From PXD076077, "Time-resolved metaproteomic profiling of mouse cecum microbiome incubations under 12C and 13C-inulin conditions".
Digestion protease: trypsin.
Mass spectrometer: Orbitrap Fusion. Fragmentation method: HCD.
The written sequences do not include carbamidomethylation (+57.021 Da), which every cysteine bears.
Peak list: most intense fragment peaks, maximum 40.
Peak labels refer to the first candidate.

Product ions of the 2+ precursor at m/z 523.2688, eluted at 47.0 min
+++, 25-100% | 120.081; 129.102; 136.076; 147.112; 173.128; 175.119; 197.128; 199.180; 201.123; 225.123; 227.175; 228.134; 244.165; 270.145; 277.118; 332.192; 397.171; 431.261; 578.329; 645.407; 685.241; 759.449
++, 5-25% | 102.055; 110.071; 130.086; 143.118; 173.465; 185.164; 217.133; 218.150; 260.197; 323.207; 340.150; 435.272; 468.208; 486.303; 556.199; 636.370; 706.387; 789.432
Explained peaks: y1 at 147.112, y2 at 218.150, y3 at 332.192, y4 at 431.261, y5 at 578.329, y7 at 706.387, b2 at 225.123, b3 at 340.150, b4 at 397.171, b5 at 468.208, y1-18 at 129.102, y1-17 at 130.086, y2-17 at 201.123, a2 at 197.128, imm F at 120.081
Top hit: [-17.0265]-QLDGAFVNAK [confident, 99%]
Mods: cyclisation to pyroglutamate on the N-terminus
Mass error: -0.9 ppm
Explained intensity: 45%
Order not shown by the fragments: Q1-L2